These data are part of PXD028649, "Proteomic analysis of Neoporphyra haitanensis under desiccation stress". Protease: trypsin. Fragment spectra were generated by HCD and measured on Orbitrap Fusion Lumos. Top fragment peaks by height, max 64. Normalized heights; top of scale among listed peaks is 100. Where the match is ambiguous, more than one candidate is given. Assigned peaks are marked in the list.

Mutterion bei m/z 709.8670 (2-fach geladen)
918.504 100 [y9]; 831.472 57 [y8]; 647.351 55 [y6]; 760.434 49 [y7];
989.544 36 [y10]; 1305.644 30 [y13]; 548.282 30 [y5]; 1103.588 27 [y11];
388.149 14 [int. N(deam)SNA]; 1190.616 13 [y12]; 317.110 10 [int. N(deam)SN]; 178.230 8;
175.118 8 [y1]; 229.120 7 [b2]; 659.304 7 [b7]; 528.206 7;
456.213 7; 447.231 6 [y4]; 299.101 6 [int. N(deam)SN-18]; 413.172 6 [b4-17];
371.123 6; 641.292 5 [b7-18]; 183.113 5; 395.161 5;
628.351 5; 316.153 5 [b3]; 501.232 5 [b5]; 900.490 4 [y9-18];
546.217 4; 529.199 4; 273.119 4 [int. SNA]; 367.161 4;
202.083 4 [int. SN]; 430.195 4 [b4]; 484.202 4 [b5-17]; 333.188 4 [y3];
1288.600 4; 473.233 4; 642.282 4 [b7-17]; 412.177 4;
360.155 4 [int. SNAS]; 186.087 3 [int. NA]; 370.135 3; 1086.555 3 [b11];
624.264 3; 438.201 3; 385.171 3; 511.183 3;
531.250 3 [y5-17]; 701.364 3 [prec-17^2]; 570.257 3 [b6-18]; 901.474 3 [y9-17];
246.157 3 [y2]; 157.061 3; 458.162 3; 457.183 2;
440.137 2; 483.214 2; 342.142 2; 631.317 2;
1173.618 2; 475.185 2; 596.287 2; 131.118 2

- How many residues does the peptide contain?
  14 residues.

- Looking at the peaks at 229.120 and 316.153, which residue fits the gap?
  The step is 87.033; serine (S) has residue mass 87.032 and matches it.

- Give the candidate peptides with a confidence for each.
  #1 IN(deam)SNASAIVTNSAR (99%)

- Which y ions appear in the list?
  y1, y2, y3, y4, y5, y6, y7, y8, y9, y10, y11, y12 and y13.

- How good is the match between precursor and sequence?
  The calculated m/z equals 709.8653; accordingly, the error equals +2.3 ppm.